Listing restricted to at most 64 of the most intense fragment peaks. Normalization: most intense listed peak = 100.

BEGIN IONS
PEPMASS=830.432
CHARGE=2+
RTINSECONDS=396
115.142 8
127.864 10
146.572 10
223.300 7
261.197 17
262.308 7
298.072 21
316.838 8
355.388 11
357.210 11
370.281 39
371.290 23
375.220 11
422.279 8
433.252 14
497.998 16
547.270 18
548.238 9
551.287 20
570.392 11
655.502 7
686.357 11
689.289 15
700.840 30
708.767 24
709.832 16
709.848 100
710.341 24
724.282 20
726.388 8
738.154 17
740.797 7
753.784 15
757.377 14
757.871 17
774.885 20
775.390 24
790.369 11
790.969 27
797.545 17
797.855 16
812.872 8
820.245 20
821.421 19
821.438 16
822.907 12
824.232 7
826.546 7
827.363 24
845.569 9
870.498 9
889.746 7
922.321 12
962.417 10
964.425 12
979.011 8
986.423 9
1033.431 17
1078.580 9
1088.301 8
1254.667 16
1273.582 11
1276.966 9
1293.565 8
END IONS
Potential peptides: {"IKKSIQGDGEGDGDLK": "98%"}
Monoisotopic mass: 1658.8475 Da; Matched intensity: 29%; Source protein: Beta-soluble NSF attachment protein (Napb, P28663); Species: Mus musculus; Neutral mass: 1658.849 Da; Order not shown by the fragments: I1-K2, S4-I5, G7-D8, G9-G11, D12-G13
Peak labels: 375.220 [y_3], 547.270 [y_5], 790.369 [y_8], 962.417 [y_10], 709.848 [y_14²⁺], 370.281 [b_3], 570.392 [b_5], 870.498 [b_8], 700.840 [b_14²⁺], 757.377 [b_15²⁺], 357.210 [y_3-H2O], 821.421 [precursor-H2O²⁺]

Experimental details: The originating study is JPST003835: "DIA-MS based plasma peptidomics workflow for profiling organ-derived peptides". The sample comes from Mus musculus. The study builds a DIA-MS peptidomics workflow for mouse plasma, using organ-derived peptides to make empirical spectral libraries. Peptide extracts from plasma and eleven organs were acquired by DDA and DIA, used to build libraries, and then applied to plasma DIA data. Recorded for this sample: material: cerebellum; extract: endogenous peptide extract. The peptides were not produced by a protease digestion step. The experiment used timsTOF HT as its mass spectrometer.